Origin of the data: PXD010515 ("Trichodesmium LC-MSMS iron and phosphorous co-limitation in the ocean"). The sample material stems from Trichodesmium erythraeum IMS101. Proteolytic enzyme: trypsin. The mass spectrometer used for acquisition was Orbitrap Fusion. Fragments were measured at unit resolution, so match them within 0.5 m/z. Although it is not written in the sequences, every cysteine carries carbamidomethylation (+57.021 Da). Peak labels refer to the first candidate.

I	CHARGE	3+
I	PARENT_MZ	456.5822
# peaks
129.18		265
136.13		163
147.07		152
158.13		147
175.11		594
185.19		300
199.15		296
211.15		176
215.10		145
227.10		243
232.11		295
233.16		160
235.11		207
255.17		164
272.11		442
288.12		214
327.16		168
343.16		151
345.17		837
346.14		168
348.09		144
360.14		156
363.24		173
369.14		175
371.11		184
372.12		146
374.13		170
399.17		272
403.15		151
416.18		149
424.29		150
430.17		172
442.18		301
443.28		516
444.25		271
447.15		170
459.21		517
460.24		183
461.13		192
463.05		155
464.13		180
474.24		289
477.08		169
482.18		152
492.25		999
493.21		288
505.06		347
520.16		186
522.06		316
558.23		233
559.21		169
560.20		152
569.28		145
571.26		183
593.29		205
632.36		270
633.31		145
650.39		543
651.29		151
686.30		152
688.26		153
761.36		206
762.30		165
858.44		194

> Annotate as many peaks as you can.
  175.11 y1 +R
  232.11 y2 +G
  345.17 y3 +L
  593.29 y5 +TF
  650.39 y6 +G
  360.14 b6²⁺
  569.28 b10²⁺
  215.10 y2-NH3
  327.16 y3-H2O
  211.15 b2-NH3
  374.13 b3-NH3
  363.24 a3
  474.24 b4-H2O or y4-H2O
  492.25 y4 or b4
  571.26 b5-H2O or y10²⁺
  858.44 b8-H2O or y8-H2O
  136.13 Imm-Y
  651.29 y6 isotope

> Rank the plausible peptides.
KVYTPEGTFLGR [confident]

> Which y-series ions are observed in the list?
y1, y2, y3, y5 and y6.

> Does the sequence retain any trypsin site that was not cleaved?
1; cleavage was missed after K1.

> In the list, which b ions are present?
b6 and b10.